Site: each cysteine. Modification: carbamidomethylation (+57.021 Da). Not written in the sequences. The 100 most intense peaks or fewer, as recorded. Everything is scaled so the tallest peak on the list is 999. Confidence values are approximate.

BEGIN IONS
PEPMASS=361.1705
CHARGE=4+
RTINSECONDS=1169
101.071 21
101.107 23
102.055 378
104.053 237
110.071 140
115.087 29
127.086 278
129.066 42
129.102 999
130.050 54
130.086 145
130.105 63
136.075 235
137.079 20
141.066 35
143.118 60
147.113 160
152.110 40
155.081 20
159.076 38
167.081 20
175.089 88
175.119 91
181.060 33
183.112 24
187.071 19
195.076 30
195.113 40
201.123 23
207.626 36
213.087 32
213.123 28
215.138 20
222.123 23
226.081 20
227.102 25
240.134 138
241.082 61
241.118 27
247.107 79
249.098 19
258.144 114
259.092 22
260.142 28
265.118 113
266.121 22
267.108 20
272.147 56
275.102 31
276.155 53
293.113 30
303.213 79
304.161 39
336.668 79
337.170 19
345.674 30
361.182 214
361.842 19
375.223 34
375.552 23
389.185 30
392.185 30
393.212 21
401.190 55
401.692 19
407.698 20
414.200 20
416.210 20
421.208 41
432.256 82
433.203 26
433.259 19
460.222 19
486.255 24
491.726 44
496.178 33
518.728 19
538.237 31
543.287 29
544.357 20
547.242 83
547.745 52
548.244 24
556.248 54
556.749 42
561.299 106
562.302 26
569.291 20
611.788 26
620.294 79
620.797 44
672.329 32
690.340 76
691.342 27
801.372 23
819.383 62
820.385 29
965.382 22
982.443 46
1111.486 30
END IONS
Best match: AMKEYEEEERK [99%]
Elemental formula: C60H96N16O23S
Theoretical neutral mass: 1440.6555 Da
Precursor error: -1.8 ppm
Backbone bonds with an ion: 9 of 10
Protein: Hsp90 co-chaperone Cdc37 (CDC37, Q16543)
Protein positions: 274-284
Protein's organism: Homo sapiens
Neutral mass: 1440.653 Da
Order not shown by the fragments: A1-M2
Fragment ions:
y1 147.113
y2 303.213
y2++ 152.110
y3 432.256
y4 561.299
y5 690.340
y5++ 345.674
y6 819.383
y7 982.443
y7++ 491.726
y8 1111.486
y8++ 556.248
y9++ 620.294
b4 460.222
y1-H2O 129.102
y1-NH3 130.086
y3-H2O++ 207.626
y4-H2O 543.287
y4-H2O++ 272.147
y5-H2O 672.329
y5-H2O++ 336.668
y6-H2O 801.372
y6-H2O++ 401.190
y8-H2O++ 547.242
y9-NH3++ 611.788
a2 175.089
MKE internal 389.185
KEY internal 421.208
K immonium 101.107
E immonium 102.055
M immonium 104.053
Y immonium 136.075
y1-H2O isotope 130.105
Y immonium isotope 137.079
y5-H2O++ isotope 337.170
y6-H2O++ isotope 401.692
y3 isotope 433.259
y8-H2O++ isotope 547.745
y8-H2O++ 2nd isotope 548.244
y8++ isotope 556.749
y4 isotope 562.302
y9++ isotope 620.797
y5 isotope 691.342
y6 isotope 820.385

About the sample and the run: Origin (species): Homo sapiens. Sample conditions: method: strong cation exchange fractionation; extract: strong cation exchange peptide fraction; fraction: SCX fraction 5. Digestion protease: trypsin. How were the ions fragmented? By HCD.